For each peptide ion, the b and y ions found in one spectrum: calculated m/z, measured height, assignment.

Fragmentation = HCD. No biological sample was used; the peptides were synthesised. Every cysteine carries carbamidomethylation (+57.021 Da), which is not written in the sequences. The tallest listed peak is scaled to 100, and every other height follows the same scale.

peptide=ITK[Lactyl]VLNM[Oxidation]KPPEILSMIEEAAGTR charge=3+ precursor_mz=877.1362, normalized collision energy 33
175.119 12 y1
215.139 10 b2
276.167 3 y2
314.207 2 b5++
333.188 11 y3
371.229 3 b6++
404.225 13 y4
415.255 32 b3
423.719 1 y8++
475.262 23 y5
514.324 27 b4
604.305 31 y6
605.847 3 b10++
627.408 6 b5
670.368 9 b11++
726.910 6 b12++
733.348 73 y7
741.451 4 b6
758.887 3 y14++
783.452 2 b13++
807.414 55 y15++
826.968 2 b14++
846.432 59 y8
871.461 12 y16++
888.486 6 b7
944.979 3 y17++
977.472 39 y9
1002.000 4 y18++
1016.581 5 b8
1058.542 9 y19++
1064.504 100 y10
1108.077 4 y20++
1113.634 2 b9
1177.588 48 y11
1208.135 5 y21++
1258.659 3 y22++
1290.672 15 y12
1339.729 5 b11
1419.715 4 y13
1452.813 3 b12
1516.768 18 y14
1613.820 68 y15
1741.915 2 y16

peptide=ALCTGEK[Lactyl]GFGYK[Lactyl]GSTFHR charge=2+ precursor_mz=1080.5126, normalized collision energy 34
175.119 42 y1
185.128 15 b2
312.178 20 y2
459.246 14 y3
560.294 12 y4
636.312 2 y10++
647.326 11 y5
704.347 51 y6
764.881 3 y12++
832.387 2 b7
857.913 3 y14++
904.464 32 y7
1067.527 18 y8
1124.548 72 y9
1271.617 29 y10
1328.638 100 y11
1528.754 33 y12
1657.797 9 y13
1714.818 19 y14
1815.866 13 y15

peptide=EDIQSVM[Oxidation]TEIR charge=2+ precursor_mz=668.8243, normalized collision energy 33
175.119 20 y1
245.077 63 b2
288.203 23 y2
333.168 2 y5++
358.161 11 b3
382.702 2 y6++
417.246 7 y3
486.219 3 b4
490.247 2 y8++
518.293 24 y4
546.790 1 y9++
573.251 1 b5
665.329 36 y5
764.397 28 y6
851.429 100 y7
979.488 46 y8
1092.572 7 y9

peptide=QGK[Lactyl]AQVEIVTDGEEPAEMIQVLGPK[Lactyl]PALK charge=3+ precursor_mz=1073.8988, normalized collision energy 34
147.113 9 y1
186.087 2 b2
260.197 14 y2
331.234 3 y3
386.203 11 b3
407.209 2 b7++
428.287 93 y4
457.241 12 b4
585.299 8 b5
628.403 3 y5
684.367 9 b6
725.456 37 y6
782.477 100 y7
813.410 17 b7
895.561 47 y8
926.494 25 b8
994.630 21 y9
1025.563 18 b9
1122.688 20 y10
1126.610 3 b10
1235.772 10 y11
1241.637 6 b11
1298.659 2 b12
1366.813 8 y12
1427.701 6 b13
1495.855 3 y13
1556.744 15 b14
1663.945 8 y15

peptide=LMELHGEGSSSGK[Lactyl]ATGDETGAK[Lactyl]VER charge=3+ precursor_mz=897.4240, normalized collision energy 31
175.119 81 y1
202.119 4 y3++
245.132 6 b2
302.177 6 y4++
304.162 60 y2
366.206 6 y6++
374.174 17 b3
403.230 45 y3
416.730 10 y7++
603.346 3 y4
624.317 4 b5
653.318 8 y12++
674.383 7 y5
681.339 21 b6
728.840 3 b14++
731.405 48 y6
779.364 4 b15++
810.381 18 b7
825.402 5 y15++
832.452 56 y7
867.403 7 b8
954.435 12 b9
961.495 14 y8
1041.467 4 b10
1044.463 5 b21++
1076.522 27 y9
1128.499 2 b11
1133.543 100 y10
1185.521 9 b12
1234.591 82 y11
1258.577 3 b24++
1305.628 58 y12
1385.637 16 b13
1456.674 2 b14

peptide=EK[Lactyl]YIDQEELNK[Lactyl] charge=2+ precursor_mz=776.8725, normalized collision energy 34
219.134 4 y1
330.166 73 b2
493.229 33 b3
530.761 2 y8++
575.304 23 y4
704.346 20 y5
832.405 25 y6
947.432 100 y7
1060.516 64 y8
1223.579 85 y9

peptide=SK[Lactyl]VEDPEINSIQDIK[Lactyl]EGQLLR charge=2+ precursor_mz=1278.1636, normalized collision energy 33
175.119 40 y1
288.155 100 b2
288.203 11 y2
387.224 49 b3
586.367 21 y5
715.410 29 y6
915.526 32 y7
1028.610 28 y8
1143.637 35 y9
1271.695 48 y10
1384.779 19 y11
1471.812 36 y12
1585.854 47 y13
1925.034 40 y16

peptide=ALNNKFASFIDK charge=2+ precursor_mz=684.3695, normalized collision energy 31
147.113 4 y1
185.128 6 b2
262.140 5 y2
299.171 100 b3
375.224 1 y3
478.266 1 y8++
497.261 1 b9++
522.292 4 y4
535.287 7 y9++
592.309 1 y10++
609.324 3 y5
611.317 1 b11++
680.361 3 y6
827.430 2 y7
846.447 1 b8
1069.568 27 y9
1221.626 1 b11